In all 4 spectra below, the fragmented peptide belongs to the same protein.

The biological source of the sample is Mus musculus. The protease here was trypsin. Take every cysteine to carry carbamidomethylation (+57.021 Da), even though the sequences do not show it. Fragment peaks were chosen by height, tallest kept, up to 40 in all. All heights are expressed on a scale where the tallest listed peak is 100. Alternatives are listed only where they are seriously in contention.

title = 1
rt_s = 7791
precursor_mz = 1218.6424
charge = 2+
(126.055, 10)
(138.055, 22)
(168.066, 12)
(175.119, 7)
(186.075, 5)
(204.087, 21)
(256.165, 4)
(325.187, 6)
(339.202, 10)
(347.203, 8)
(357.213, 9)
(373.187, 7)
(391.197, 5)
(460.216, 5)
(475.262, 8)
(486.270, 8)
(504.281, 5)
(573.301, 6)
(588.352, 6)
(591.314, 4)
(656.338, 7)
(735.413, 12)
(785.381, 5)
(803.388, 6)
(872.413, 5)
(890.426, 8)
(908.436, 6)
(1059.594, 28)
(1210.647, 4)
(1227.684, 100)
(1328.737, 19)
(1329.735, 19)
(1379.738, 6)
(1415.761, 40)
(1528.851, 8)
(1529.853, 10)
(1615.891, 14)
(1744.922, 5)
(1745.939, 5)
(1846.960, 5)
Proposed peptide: AAITFSTESLSTPAPQVFLQATR (almost certain)
Marked peaks:
175.119 y1+
256.165 b3+
325.187 int(PQV)
339.202 b4-H2O+
347.203 y3+
357.213 b4+
475.262 y4+
486.270 b5-H2O+
504.281 b5+
573.301 b6-H2O+
588.352 y5+
591.314 b6+
735.413 y6+
803.388 b8-H2O+
890.426 b9-H2O+
908.436 b9+
1059.594 y9+
1210.647 y11-NH3+
1227.684 y11+
1328.737 y12+
1329.735 y12+ isotope
1415.761 y13+
1528.851 y14+
1529.853 y14+ isotope
1615.891 y15+
1744.922 y16+
1745.939 y16+ isotope

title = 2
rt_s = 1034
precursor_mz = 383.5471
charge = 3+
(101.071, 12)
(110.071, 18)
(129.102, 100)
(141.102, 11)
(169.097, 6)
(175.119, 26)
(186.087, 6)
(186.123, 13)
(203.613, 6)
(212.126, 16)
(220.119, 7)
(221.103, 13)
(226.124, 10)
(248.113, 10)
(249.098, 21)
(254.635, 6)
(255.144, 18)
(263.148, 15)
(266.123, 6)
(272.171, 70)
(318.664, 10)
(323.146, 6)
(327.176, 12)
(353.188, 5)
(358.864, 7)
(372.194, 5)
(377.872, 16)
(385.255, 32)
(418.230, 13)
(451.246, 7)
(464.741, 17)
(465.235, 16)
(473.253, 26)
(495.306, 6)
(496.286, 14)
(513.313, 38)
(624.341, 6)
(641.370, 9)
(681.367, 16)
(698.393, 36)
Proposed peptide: GKQHGQQLPR (almost certain)
Marked peaks:
101.071 immonium Q
110.071 immonium H
169.097 b2-NH3+
175.119 y1+
186.087 int(GQ)
186.123 b2+
226.124 b4++
254.635 b5++
255.144 y2-NH3+
266.123 int(QH)
272.171 y2+
318.664 b6++
323.146 int(QHG)
377.872 precursor-NH3+++
385.255 y3+
418.230 y7++
495.306 y4-H2O+
496.286 y4-NH3+
513.313 y4+
624.341 y5-NH3+
641.370 y5+
681.367 y6-NH3+
698.393 y6+

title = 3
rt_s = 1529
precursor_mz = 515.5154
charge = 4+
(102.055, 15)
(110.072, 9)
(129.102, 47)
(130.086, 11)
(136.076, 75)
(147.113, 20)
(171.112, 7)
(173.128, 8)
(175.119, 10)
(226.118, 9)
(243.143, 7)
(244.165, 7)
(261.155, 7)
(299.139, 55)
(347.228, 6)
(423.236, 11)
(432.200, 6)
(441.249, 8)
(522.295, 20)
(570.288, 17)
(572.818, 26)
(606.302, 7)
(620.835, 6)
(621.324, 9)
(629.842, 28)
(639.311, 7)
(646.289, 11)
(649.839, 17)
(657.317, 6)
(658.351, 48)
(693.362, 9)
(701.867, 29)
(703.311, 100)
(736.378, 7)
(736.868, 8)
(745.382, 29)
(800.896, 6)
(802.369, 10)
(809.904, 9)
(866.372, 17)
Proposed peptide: KNPTESSGNTGRPKEESLK (almost certain)
Marked peaks:
102.055 immonium E
129.102 y1-H2O+
130.086 y1-NH3+
147.113 y1+
226.118 b2-NH3+
243.143 b2+
347.228 y3+
423.236 b4-H2O+
441.249 b4+
522.295 y9++
570.288 b5+
572.818 y10++
606.302 y17+++
620.835 y11-H2O++
621.324 y11-NH3++
629.842 y11++
639.311 b6-H2O+
649.839 y12-NH3++
657.317 b6+
658.351 y12++
701.867 y13++
736.378 y14-H2O++
736.868 y14-NH3++
745.382 y14++
800.896 y15-H2O++
809.904 y15++

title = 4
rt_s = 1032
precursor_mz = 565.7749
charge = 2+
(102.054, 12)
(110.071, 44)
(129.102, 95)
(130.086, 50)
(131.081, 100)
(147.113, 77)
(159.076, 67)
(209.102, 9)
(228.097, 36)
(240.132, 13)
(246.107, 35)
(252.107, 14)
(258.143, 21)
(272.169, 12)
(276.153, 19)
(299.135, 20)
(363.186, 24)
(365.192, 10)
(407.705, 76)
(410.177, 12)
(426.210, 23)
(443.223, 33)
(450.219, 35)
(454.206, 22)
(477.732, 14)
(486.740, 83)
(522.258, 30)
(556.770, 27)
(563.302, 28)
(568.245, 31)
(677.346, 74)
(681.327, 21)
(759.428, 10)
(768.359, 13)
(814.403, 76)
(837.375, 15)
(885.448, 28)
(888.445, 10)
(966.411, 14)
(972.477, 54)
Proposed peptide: SASAHNLSSEK (almost certain)
Marked peaks:
102.054 immonium E
110.071 immonium H
129.102 y1-H2O+
130.086 y1-NH3+
131.081 a2+
147.113 y1+
159.076 b2+
209.102 int(AH)
228.097 b3-H2O+
246.107 b3+
252.107 int(HN)
258.143 y2-H2O+
276.153 y2+
299.135 b4-H2O+
363.186 y3+
365.192 int(HNL)
407.705 y7++
410.177 int(SAHN)
426.210 a5+
443.223 y8++
450.219 y4+
454.206 b5+
477.732 y9-H2O++
486.740 y9++
522.258 y10++
556.770 precursor-H2O++
563.302 y5+
568.245 b6+
677.346 y6+
681.327 b7+
768.359 b8+
814.403 y7+
837.375 b9-H2O+
885.448 y8+
972.477 y9+

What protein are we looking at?
Metabotropic glycine receptor (Gpr158, Q8C419).

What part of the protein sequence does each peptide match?
GKQHGQQLPR (42-51), AAITFSTESLSTPAPQVFLQATR (174-196), KNPTESSGNTGRPKEESLK (790-808), SASAHNLSSEK (879-889).

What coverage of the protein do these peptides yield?
Of the 1200 residues in the protein, the peptides cover 63, or 5%.